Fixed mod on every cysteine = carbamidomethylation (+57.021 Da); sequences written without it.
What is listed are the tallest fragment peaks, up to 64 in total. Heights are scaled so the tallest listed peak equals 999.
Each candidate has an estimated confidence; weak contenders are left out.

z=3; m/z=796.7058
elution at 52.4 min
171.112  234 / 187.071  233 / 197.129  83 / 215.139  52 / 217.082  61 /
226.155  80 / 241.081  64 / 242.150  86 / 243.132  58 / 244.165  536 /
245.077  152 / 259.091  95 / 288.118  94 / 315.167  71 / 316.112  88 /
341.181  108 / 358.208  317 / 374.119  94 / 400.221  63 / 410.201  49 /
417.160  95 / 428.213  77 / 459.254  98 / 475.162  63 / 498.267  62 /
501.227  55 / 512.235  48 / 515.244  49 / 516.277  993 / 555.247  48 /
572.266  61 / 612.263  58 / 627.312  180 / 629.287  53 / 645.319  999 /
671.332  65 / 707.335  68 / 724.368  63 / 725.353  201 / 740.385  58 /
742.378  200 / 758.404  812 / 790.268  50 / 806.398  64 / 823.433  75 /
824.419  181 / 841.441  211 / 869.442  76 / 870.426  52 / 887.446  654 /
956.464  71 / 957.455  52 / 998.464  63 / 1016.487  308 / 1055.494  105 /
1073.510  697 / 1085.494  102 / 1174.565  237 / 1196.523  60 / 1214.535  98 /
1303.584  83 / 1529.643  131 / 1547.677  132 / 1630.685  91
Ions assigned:
645.319: y6
516.277: y5
758.404: y7
1073.510: y10
887.446: y8
244.165: y2
358.208: y3
1016.487: y9
1174.565: y11
171.112: b2
187.071: internal GE
841.441: b9
725.353: b8-NH3
742.378: b8
824.419: b9-NH3
627.312: y6-H2O
245.077: internal DE
1547.677: y14
1529.643: y14-H2O
341.181: y3-NH3
1055.494: y10-H2O
459.254: y4
417.160: internal EETG
259.091: internal EE
288.118: internal ETG
374.119: internal DEE
316.112: internal GEE
242.150: b3
226.155: y2-H2O
428.213: b5
869.442: y8-H2O
823.433: b9-H2O
956.464: b10
315.167: internal SNL
241.081: internal EE-H2O
724.368: b8-H2O
400.221: a5
498.267: y5-H2O
217.082: internal ES
612.263: b7-NH3
243.132: internal EL
740.385: y7-H2O
629.287: b7
870.426: y8-NH3
215.139: internal EL-CO
515.244: b6
410.201: b5-H2O
Candidate sequences:
1. GLAGESNLVDEETGEELEGTNPK | 99%
Modifications: none | Formula: C98H158N26O43 | Calculated mass: 2387.0976 Da | Matched intensity: 89% | Backbone bonds with an ion: 18 of 22 | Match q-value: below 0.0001 | Order not fixed by the main ion series: G1-L2, G4-E5, P22-K23

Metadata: In terms of species, the sample is from Sordaria macrospora. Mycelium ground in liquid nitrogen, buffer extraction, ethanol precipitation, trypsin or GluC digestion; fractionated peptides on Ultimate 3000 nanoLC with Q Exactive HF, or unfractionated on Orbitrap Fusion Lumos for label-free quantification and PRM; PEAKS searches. Recorded for this sample: strain: R19027 (wild type); genotype: wild type; genome: PRJNA391581; material: mycelium; time: 7 days; medium: BMM liquid medium; method: trypsin digestion, pH 8. Enzyme used for proteolysis: trypsin.